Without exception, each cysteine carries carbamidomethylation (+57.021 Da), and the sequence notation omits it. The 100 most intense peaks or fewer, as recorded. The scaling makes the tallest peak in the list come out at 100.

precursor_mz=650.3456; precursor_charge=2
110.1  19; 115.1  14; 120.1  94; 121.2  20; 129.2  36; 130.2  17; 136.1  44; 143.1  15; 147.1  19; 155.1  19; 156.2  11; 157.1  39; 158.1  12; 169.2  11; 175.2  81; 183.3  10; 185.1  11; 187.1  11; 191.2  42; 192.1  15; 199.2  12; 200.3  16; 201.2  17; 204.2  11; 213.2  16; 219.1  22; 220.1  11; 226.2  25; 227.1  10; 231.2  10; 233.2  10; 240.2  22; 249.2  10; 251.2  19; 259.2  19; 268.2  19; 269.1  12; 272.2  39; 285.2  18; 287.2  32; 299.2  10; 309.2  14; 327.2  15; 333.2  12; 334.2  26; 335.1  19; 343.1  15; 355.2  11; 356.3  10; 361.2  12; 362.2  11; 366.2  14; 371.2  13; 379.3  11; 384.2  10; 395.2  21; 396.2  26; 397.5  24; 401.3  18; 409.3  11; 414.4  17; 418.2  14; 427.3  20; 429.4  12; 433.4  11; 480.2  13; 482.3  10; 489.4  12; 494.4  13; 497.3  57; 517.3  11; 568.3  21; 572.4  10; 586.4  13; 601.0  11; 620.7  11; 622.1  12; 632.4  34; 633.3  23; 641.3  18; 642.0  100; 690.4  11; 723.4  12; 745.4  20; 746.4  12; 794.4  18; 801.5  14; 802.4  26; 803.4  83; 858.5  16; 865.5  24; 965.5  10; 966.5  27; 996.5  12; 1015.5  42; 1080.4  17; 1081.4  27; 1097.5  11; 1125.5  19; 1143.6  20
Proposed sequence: RQPDILAAMER (confidence 0.99)
Modified residues: none | Theoretical neutral mass: 1298.6765 Da | Intensity explained: 27% | Backbone bonds with an ion: 9 of 10 | Neutral mass: 1298.677 Da | Order not shown by the fragments: P3-D4
Annotated peaks: 803.4 (y7); 175.2 (y1); 497.3 (b4); 1015.5 (y9); 157.1 (y1-H2O); 129.2 (a1); 865.5 (b8); 1143.6 (y10); 1125.5 (b10); 268.2 (b2-NH3); 285.2 (b2); 641.3 (precursor-H2O++); 794.4 (b7); 418.2 (y3-NH3); 480.2 (b4-NH3); 996.5 (b9); 723.4 (b6); 690.4 (y6); 572.4 (y10++)

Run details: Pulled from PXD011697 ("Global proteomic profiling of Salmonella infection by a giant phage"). Enzymatic digestion was performed using trypsin. Acquisition was done on Orbitrap Fusion Lumos. Fragments were measured at unit resolution, so match them within 0.5 m/z.